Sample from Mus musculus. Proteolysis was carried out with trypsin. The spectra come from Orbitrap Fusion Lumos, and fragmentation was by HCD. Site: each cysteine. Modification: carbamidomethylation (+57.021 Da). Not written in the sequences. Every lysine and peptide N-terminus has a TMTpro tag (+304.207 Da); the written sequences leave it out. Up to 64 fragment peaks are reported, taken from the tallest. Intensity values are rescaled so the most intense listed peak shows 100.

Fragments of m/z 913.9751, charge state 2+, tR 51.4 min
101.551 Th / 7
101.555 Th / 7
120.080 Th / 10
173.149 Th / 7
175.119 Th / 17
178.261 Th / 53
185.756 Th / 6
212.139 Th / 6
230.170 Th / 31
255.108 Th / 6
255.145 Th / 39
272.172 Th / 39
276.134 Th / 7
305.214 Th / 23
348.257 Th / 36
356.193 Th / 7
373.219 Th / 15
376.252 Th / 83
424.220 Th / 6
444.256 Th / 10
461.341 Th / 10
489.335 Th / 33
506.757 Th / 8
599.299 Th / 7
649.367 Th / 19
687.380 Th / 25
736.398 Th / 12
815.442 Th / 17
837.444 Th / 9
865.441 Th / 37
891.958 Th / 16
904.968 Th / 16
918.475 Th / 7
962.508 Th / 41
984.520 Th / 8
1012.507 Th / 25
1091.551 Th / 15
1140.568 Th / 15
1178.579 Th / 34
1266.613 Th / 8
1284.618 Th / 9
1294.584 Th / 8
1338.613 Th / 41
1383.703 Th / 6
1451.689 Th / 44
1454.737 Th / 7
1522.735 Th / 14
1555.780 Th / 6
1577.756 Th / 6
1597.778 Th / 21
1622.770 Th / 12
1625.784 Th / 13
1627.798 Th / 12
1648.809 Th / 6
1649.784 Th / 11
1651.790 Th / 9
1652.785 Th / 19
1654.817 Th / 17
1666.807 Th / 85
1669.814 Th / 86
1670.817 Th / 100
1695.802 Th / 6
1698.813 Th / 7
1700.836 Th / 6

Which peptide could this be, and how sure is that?
ALCSEFQGSVATPR
Est. probability: 99%

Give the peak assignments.
175.119 → y1
272.172 → y2
373.219 → y3
444.256 → y4
687.380 → y7
815.442 → y8
962.508 → y9
1091.551 → y10
1178.579 → y11
1338.613 → y12
1451.689 → y13
376.252 → b1
489.335 → b2
649.367 → b3
736.398 → b4
865.441 → b5
1012.507 → b6
1140.568 → b7
1284.618 → b9
1383.703 → b10
1454.737 → b11
1555.780 → b12
255.145 → y2-NH3
356.193 → y3-NH3
1266.613 → b9-H2O
348.257 → a1
461.341 → a2
837.444 → a5
984.520 → a6
904.968 → prec-H2O^2
276.134 → internal FQ
120.080 → immonium F
305.214 → intact tag